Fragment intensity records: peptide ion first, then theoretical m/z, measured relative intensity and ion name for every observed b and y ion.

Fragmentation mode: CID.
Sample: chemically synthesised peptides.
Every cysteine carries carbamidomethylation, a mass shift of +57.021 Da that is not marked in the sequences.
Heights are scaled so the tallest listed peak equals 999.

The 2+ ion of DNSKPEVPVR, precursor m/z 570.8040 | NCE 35
175.119 15 y1
230.077 67 b2
271.632 6 b5^2
274.187 2 y2
300.179 19 y5^2
317.109 51 b3
336.153 1 b6^2
348.706 27 y6^2
371.240 111 y3
385.688 1 b7^2
412.753 86 y7^2
434.214 1 b8^2
445.204 14 b4
456.269 72 y8^2
470.309 213 y4
542.257 10 b5
599.351 28 y5
671.299 43 b6
696.404 999 y6
770.368 41 b7
824.499 43 y7
867.421 2 b8
911.531 31 y8
966.489 24 b9

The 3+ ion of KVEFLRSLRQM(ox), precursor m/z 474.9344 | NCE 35
166.053 8 y1
228.171 13 b2
282.152 2 y4^2
294.112 6 y2
309.186 1 b5^2
325.668 2 y5^2
357.213 12 b3
387.237 17 b6^2
403.719 9 y6^2
450.213 10 y3
460.261 28 y7^2
487.295 5 b8^2
504.282 5 b4
533.795 176 y8^2
563.297 12 y4
565.346 13 b9^2
598.316 757 y9^2
629.375 17 b10^2
647.850 999 y10^2
650.329 28 y5
860.499 1 b7
919.514 1 y7

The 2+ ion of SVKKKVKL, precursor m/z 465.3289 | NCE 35
132.102 2 y1
187.108 30 b2
260.197 64 y2
286.200 4 b5^2
308.231 15 y5^2
315.203 15 b3
335.734 3 b6^2
359.265 29 y3
372.279 282 y6^2
399.782 999 b7^2
421.813 56 y7^2
443.298 50 b4
487.360 65 y4
571.393 26 b5
615.455 164 y5
670.461 67 b6
743.550 135 y6
798.556 12 b7

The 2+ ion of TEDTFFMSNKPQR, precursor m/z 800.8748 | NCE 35
231.098 13 b2
303.178 16 y2
346.124 123 b3
365.204 16 y6^2
400.230 593 y3
430.724 33 y7^2
447.172 93 b4
504.258 107 y8^2
528.325 204 y4
577.792 182 y9^2
594.241 83 b5
601.263 13 b10^2
628.316 795 y10^2
642.368 234 y5
649.790 6 b11^2
685.830 690 y11^2
729.400 763 y6
741.309 116 b6
750.351 56 y12^2
860.441 822 y7
872.349 59 b7
959.382 25 b8
1007.509 999 y8
1073.424 50 b9
1154.578 281 y9
1201.519 64 b10
1255.625 64 y10
1298.572 9 b11
1370.652 105 y11
1426.631 46 b12
1499.695 1 y12

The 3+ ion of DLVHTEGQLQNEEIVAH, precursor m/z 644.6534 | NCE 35
220.137 15 y4^2
227.114 135 y2
229.118 73 b2
233.126 19 b4^2
326.182 177 y3
328.187 67 b3
348.172 28 b6^2
349.179 33 y6^2
406.201 93 y7^2
439.266 242 y4
440.712 262 b8^2
465.246 96 b4
470.230 343 y8^2
497.254 589 b9^2
526.772 464 y9^2
561.283 712 b10^2
566.293 266 b5
568.309 549 y5
618.304 827 b11^2
619.312 632 y11^2
682.826 607 b12^2
683.833 161 y12^2
695.336 199 b6
697.352 367 y6
734.357 167 y13^2
747.347 373 b13^2
752.357 235 b7
803.889 278 b14^2
811.394 999 y7
852.421 233 y15^2
853.423 261 b15^2
880.416 791 b8
888.942 190 b16^2
939.453 288 y8
993.500 259 b9
1052.537 79 y9
1121.559 97 b10
1180.596 6 y10
1235.601 17 b11
1237.617 2 y11
1364.644 8 b12
1493.687 4 b13

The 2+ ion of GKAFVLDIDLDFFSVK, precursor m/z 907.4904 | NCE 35
257.161 2 b3
333.213 3 y3
404.229 15 b4
480.263 8 b9^2
480.282 8 y4
503.298 43 b5
536.805 10 b10^2
542.290 6 y9^2
594.319 5 b11^2
616.382 61 b6
627.350 46 y5
656.345 10 y11^2
667.853 15 b12^2
731.409 52 b7
741.387 35 b13^2
742.377 44 y6
779.414 62 y13^2
784.903 40 b14^2
814.932 45 y14^2
834.438 51 b15^2
844.493 61 b8
855.461 55 y7
878.980 999 y15^2
959.520 31 b9
970.488 65 y8
1072.604 57 b10
1083.572 72 y9
1187.631 26 b11
1198.599 121 y10
1311.683 126 y11
1334.699 13 b12
1410.751 42 y12
1481.767 11 b13
1557.820 26 y13
1568.800 9 b14
1628.857 20 y14
1667.868 32 b15